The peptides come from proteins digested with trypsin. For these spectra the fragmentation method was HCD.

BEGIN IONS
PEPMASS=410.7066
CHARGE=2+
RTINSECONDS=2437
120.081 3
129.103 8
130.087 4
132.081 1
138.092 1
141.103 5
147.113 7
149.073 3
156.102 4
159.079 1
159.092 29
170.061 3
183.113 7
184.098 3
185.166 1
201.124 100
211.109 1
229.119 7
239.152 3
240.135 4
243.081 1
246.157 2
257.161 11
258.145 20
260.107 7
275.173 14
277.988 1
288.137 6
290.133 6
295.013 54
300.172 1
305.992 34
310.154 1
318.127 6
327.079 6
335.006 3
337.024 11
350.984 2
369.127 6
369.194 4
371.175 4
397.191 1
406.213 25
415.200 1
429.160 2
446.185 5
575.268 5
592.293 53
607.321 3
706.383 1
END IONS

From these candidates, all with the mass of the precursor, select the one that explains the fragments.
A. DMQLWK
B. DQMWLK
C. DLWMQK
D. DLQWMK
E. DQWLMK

(C)

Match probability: 0.90
Ion assignments: y1-H2O = 129.103; y1-NH3 = 130.087; y1 = 147.113; immonium W = 159.092; a2 = 201.124; b2-H2O = 211.109; b2 = 229.119; y2-H2O = 257.161; y2-NH3 = 258.145; internal MQ = 260.107; y2 = 275.173; y4-NH3 2+ = 288.137; internal WM-CO = 290.133; internal LW = 300.172; internal WM = 318.127; b3-H2O = 397.191; y3 = 406.213; b3 = 415.200; internal WMQ = 446.185; y4-NH3 = 575.268; y4 = 592.293